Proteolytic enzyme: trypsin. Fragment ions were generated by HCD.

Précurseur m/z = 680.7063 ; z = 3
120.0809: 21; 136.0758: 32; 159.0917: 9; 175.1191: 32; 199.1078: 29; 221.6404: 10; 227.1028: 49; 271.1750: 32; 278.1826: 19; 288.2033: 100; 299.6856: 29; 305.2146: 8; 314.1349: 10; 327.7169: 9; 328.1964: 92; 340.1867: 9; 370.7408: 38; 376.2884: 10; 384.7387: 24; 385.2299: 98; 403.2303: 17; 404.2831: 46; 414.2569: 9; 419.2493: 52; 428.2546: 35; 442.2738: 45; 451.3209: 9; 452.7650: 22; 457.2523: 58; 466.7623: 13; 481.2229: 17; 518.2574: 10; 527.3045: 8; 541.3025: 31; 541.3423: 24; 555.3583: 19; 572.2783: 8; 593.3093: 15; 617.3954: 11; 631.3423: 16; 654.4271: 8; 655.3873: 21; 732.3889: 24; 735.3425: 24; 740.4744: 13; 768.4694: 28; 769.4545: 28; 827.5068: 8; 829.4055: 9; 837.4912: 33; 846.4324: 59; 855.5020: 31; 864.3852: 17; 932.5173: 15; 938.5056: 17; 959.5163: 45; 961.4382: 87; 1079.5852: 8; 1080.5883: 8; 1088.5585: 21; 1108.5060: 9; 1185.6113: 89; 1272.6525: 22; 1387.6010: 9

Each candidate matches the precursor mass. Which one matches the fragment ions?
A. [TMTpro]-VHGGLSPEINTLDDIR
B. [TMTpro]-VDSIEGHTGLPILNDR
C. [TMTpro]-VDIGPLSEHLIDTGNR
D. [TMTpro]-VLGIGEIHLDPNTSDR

A - [TMTpro]-VHGGLSPEINTLDDIR. The matched b and y ions number 23 for A, 2 for B, 2 for C and 2 for D.

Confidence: 99%
Assigned peaks: y1 (175.1191), y2 (288.2033), y3 (403.2303), y4 (518.2574), y5 (631.3423), y6 (732.3889), y7 (846.4324), y8 (959.5163), y9 (1088.5585), y10 (1185.6113), y10++ (593.3093), y11 (1272.6525), b1 (404.2831), b2 (541.3423), b2++ (271.1750), b3++ (299.6856), b4 (655.3873), b4++ (328.1964), b5 (768.4694), b5++ (384.7387), b6 (855.5020), b6++ (428.2546), b8++ (541.3025), y7-NH3 (829.4055), b6-H2O (837.4912), b6-H2O++ (419.2493), a1 (376.2884), a5 (740.4744), a6 (827.5068), internal-PE-CO (199.1078), internal-PE (227.1028), internal-SPE (314.1349), internal-PEI (340.1867), cleaved tag (305.2146)